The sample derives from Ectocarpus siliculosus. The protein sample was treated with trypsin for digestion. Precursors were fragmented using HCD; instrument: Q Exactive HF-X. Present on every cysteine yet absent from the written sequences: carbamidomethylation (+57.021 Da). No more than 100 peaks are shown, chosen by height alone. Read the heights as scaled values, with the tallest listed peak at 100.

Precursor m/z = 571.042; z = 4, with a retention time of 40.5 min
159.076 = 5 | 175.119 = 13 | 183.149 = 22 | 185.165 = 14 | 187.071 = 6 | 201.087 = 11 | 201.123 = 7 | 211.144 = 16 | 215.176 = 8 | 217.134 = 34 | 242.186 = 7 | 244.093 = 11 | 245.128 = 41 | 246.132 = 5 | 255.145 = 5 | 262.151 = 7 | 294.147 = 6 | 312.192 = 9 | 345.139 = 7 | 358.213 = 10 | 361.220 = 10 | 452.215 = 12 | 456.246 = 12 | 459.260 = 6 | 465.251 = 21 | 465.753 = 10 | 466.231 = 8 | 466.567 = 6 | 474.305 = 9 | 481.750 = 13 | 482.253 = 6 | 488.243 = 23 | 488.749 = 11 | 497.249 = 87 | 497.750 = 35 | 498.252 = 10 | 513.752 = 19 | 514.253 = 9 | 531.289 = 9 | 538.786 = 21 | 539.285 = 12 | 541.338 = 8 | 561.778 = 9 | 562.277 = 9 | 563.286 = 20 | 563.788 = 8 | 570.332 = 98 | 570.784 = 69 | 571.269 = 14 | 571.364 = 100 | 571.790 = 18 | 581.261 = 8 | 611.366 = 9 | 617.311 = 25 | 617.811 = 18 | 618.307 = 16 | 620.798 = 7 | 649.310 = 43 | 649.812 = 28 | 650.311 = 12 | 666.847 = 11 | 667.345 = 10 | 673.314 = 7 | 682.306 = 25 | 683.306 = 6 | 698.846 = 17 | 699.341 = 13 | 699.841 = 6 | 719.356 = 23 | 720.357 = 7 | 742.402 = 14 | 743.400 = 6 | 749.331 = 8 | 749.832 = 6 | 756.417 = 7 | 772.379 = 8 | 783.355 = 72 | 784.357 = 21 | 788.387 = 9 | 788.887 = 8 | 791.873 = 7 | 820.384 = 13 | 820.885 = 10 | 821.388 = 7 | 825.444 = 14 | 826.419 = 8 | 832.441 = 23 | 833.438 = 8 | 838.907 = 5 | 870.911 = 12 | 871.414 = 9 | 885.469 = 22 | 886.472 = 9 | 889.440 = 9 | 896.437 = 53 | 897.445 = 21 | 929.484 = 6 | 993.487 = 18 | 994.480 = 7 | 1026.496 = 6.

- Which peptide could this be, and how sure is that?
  {"LKEAVTGGEVGDVHM[Oxidation]MHIVSR": "95%"}

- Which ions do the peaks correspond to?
  175.12 y1 +R; 262.15 y2 +S; 361.22 y3 +V; 474.31 y4 +I; 611.37 y5 +H; 742.40 y6 +M; 889.44 y7 +M[Oxidation]; 1026.50 y8 +H; 513.75 y8++; 563.29 y9++ +V; 620.80 y10++ +D; 649.31 y11++ +G; 698.85 y12++ +V; 466.23 y12+++; 791.87 y14++ +GE; 820.38 y15++ +G; 870.91 y16++ +T; 242.19 b2 +LK; 541.34 b5 +EAV; 756.42 b8 +TGG; 885.47 b9 +E; 245.13 y2-NH3; 825.44 y7-CH4SO; 481.75 y8-CH4SO++; 531.29 y9-CH4SO++; 617.31 y11-CH4SO++; 666.85 y12-CH4SO++; 783.36 y14-NH3++; 788.39 y15-CH4SO++; 838.91 y16-CH4SO++; 244.09 int. GGE; 345.14 int. TGGE; 246.13 y2-NH3 iso1; 466.57 y12+++ iso1; 482.25 y8-CH4SO++ iso1; 514.25 y8++ iso1; 563.79 y9++ iso1; 617.81 y11-CH4SO++ iso1; 618.31 y11-CH4SO++ iso2; 649.81 y11++ iso1; 650.31 y11++ iso2; 667.35 y12-CH4SO++ iso1; 743.40 y6 iso1; 788.89 y15-CH4SO++ iso1; 820.89 y15++ iso1; 821.39 y15++ iso2; 871.41 y16++ iso1; 886.47 b9 iso1

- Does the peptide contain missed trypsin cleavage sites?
  Yes: after K2 (1 in all).

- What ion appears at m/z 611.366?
  The m/z 611.366 peak is y5, meaning the last 5 residues (HIVSR), charge 1+.

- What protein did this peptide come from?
  Inositol 2-dehydrogenase (Esi_0022_0162, D8LIK6), residues 135 to 155.